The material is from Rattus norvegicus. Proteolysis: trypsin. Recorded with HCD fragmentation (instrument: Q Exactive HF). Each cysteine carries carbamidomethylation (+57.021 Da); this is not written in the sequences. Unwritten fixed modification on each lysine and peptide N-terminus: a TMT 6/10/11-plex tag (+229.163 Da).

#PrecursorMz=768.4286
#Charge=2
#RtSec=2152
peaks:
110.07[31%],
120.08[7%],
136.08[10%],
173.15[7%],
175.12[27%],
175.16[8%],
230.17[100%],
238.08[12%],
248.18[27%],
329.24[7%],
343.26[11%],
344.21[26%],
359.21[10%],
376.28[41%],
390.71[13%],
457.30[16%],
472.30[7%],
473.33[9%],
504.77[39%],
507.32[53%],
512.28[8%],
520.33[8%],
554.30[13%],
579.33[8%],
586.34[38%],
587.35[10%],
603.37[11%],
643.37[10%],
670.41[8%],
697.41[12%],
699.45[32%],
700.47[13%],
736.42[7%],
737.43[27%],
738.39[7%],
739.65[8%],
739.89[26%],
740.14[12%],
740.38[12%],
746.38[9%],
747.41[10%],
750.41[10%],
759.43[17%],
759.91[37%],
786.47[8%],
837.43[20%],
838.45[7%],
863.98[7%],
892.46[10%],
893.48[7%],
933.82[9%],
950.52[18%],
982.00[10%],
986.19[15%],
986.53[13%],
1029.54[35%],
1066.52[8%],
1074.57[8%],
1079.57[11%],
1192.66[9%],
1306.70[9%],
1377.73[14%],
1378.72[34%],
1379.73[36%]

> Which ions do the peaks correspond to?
[(376.28, "y1+ +K"), (507.32, "y2+ +M"), (750.41, "y4+ +QD"), (837.43, "y5+ +S"), (950.52, "y6+ +L"), (1079.57, "y7+ +E"), (1192.66, "y8+ +L"), (344.21, "b1+ +N"), (457.30, "b2+ +L"), (586.34, "b3+ +E"), (786.47, "b5+ +LS"), (1029.54, "b7+ +QD"), (759.43, "precursor-H2O++"), (759.91, "precursor-NH3++"), (230.17, "tag ion")]

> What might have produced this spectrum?
NLELSQDMK, secure, 99%

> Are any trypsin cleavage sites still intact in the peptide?
Missed sites: 0.